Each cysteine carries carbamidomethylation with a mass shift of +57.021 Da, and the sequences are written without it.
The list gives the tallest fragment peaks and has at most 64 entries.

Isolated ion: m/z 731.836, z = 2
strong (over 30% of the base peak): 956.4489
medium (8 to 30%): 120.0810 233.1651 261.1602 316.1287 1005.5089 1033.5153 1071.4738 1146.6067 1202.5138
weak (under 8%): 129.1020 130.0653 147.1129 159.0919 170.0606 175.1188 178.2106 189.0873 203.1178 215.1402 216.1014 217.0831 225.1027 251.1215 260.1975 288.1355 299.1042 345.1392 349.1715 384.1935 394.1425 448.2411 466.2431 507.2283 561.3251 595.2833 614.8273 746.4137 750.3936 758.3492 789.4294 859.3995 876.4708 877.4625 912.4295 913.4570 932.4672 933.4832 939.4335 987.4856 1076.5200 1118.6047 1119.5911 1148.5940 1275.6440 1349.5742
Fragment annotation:
- y1 +R, 175.1188
- y3 +YQ, 466.2431
- y4 +E, 595.2833
- y5 +Y, 758.3492
- y6 +T, 859.3995
- y7 +P, 956.4489
- y8 +D, 1071.4738
- y9 +M, 1202.5138
- y10 +F, 1349.5742
- b2 +LF, 261.1602
- b4 +MD, 507.2283
- y7-NH3, 939.4335
- a2, 233.1651
- int FMD, 394.1425
- Imm-F, 120.0810
Likeliest peptide: LFMDPTYEYQR
Est. probability: 0.99
PTMs: none
Molecular formula: C67H95N15O20S
Calculated monoisotopic mass: 1461.6599 Da
Explained intensity: 60%
Backbone bonds with an ion: 9 of 10
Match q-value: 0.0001
Order not shown by the fragments: Y9-Q10

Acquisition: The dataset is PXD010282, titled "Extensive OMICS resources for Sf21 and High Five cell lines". Organisms in this study: Spodoptera frugiperda and Trichoplusia ni. Experimental condition: strain: High Five; material: cells; extract: tryptic peptides, high pH reversed-phase prefractionated; method: MaxQuant Andromeda peak list, HCD FTMS. Digestion: trypsin. Fragments with a clear isotope pattern were recalculated as singly charged ions.